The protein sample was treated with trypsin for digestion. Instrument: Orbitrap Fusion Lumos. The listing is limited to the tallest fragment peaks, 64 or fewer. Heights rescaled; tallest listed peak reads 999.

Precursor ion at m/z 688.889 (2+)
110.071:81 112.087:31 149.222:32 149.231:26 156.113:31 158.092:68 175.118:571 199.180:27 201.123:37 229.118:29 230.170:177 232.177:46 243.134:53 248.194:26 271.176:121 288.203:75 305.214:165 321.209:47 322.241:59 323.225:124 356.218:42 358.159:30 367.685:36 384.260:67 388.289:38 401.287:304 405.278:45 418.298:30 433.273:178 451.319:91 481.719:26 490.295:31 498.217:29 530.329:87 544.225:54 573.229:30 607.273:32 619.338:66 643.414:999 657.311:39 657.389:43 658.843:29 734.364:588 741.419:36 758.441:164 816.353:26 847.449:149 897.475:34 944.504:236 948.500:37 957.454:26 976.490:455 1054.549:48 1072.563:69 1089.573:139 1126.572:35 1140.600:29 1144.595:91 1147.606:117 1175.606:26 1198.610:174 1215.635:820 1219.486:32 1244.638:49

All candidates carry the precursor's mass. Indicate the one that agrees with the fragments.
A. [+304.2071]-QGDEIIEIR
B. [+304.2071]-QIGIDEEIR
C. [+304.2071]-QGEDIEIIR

Option C.

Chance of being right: 99%
Explained peaks: 175.118 = y1, 288.203 = y2, 401.287 = y3, 530.329 = y4, 643.414 = y5, 758.441 = y6, 944.504 = y8, 433.273 = b1, 490.295 = b2, 619.338 = b3, 734.364 = b4, 847.449 = b5, 976.490 = b6, 1089.573 = b7, 158.092 = y1-NH3, 271.176 = y2-NH3, 384.260 = y3-NH3, 741.419 = y6-NH3, 405.278 = a1, 948.500 = a6, 201.123 = internal-DI-CO, 229.118 = internal-DI, 243.134 = internal-IE, 356.218 = internal-IEI, 358.159 = internal-EDI, 112.087 = immonium R-NH3, 305.214 = tag ion